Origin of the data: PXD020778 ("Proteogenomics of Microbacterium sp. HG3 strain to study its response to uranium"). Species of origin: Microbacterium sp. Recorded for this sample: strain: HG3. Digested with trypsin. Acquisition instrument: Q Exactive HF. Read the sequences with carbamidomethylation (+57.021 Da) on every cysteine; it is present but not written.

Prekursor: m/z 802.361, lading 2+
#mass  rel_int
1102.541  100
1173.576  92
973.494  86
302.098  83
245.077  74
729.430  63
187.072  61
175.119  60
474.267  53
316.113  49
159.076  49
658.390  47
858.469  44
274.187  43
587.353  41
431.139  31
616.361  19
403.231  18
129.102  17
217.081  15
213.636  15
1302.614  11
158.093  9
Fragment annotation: 175.119 y1 +R; 274.187 y2 +V; 403.231 y3 +E; 474.267 y4 +A; 587.353 y5 +L; 658.390 y6 +A; 729.430 y7 +A; 858.469 y8 +E; 973.494 y9 +D; 1102.541 y10 +E; 1173.576 y11 +A; 1302.614 y12 +E; 187.072 b2 +DA; 302.098 b3 +D; 431.139 b4 +E; 158.093 y1-17; 159.076 a2; 217.081 internal-DE-28; 245.077 internal-DE; 316.113 internal-ADE
Proposed sequence: DADEAEDEAALAEVR (prob. 0.99)
Mods: none
Elemental formula: C64H102N18O30
Theoretical neutral mass: 1602.7009 Da
Matched intensity: 95%
Residues the ladder does not order: D1-A2